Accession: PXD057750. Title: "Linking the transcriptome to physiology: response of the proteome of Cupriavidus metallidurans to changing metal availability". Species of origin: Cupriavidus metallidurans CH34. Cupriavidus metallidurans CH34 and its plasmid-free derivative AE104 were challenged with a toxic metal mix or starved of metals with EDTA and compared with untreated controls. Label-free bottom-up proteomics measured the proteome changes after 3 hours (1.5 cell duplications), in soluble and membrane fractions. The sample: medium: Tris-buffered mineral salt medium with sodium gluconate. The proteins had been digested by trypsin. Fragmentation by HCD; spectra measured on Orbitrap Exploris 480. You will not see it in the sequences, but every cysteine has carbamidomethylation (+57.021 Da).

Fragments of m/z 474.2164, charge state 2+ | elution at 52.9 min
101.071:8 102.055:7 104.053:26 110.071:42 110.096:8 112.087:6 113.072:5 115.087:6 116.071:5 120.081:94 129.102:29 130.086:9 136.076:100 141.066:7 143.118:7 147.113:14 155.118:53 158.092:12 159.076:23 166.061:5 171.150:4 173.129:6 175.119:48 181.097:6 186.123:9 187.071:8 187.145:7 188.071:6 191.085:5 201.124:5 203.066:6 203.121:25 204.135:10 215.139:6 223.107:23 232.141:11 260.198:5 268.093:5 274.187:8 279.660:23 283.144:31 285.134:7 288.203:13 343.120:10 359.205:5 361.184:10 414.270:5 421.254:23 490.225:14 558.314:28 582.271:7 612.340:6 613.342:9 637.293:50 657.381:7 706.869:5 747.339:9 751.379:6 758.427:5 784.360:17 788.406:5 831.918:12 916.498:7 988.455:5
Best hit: YFFEEGR (prob. 0.99)
Matched intensity: 41%; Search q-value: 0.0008; Source protein: Serine/threonine protein kinase (Rmet_0854, Q1LQ36); Residues: 85-91; Organism: Cupriavidus metallidurans
Peaks accounted for:
101.071 8 n/a
102.055 7 immonium E
104.053 26 n/a
110.071 42 n/a
110.096 8 n/a
112.087 6 immonium R-17
113.072 5 n/a
115.087 6 n/a
116.071 5 n/a
120.081 94 immonium F
129.102 29 n/a
130.086 9 n/a
136.076 100 immonium Y
141.066 7 n/a
143.118 7 n/a
147.113 14 n/a
155.118 53 n/a
158.092 12 y1-17
159.076 23 n/a
166.061 5 n/a
171.150 4 n/a
173.129 6 n/a
175.119 48 y1
181.097 6 n/a
186.123 9 n/a
187.071 8 n/a
187.145 7 n/a
188.071 6 n/a
191.085 5 n/a
201.124 5 n/a
203.066 6 n/a
203.121 25 n/a
204.135 10 n/a
215.139 6 n/a
223.107 23 n/a
232.141 11 y2
260.198 5 n/a
268.093 5 n/a
274.187 8 n/a
279.660 23 n/a
283.144 31 a2
285.134 7 n/a
288.203 13 n/a
343.120 10 n/a
359.205 5 n/a
361.184 10 y3
414.270 5 n/a
421.254 23 n/a
490.225 14 y4
558.314 28 n/a
582.271 7 n/a
612.340 6 n/a
613.342 9 n/a
637.293 50 y5
657.381 7 n/a
706.869 5 n/a
747.339 9 n/a
751.379 6 n/a
758.427 5 n/a
784.360 17 y6
788.406 5 n/a
831.918 12 n/a
916.498 7 n/a
988.455 5 n/a